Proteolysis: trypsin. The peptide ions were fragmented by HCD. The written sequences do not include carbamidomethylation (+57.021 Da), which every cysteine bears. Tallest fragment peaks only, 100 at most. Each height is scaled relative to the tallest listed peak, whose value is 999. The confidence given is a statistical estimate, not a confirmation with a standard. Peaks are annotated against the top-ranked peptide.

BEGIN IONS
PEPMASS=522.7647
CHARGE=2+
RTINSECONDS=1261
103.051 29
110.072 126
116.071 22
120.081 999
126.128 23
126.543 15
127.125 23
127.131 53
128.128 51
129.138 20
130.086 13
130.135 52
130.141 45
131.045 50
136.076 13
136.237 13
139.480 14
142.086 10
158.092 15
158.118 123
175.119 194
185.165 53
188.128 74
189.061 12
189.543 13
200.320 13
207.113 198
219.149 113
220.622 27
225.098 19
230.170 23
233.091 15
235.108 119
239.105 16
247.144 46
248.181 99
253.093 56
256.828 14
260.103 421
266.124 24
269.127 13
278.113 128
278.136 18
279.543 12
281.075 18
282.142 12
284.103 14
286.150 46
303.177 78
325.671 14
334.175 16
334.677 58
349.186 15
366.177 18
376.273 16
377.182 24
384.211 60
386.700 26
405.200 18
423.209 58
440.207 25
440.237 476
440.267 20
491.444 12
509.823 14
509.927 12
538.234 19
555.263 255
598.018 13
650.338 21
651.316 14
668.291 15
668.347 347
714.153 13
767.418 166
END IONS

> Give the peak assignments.
175.119	y1
303.177	y2
440.237	y3
555.263	y4
278.136	y4 2+
668.347	y5
334.677	y5 2+
767.418	y6
384.211	y6 2+
131.045	b1
278.113	b2
377.182	b3
158.092	y1-NH3
286.150	y2-NH3
423.209	y3-NH3
538.234	y4-NH3
269.127	y4-H2O 2+
650.338	y5-H2O
651.316	y5-NH3
325.671	y5-H2O 2+
260.103	b2-H2O
103.051	a1
349.186	a3
219.149	FV-CO internal
225.098	DH-CO internal
247.144	FV internal
253.093	DH internal
266.124	HQ internal
366.177	IDH internal
110.072	imm(H)
120.081	imm(F)

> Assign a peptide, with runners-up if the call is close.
{"(carb)-SFVIDHQR": "firm, 99%"}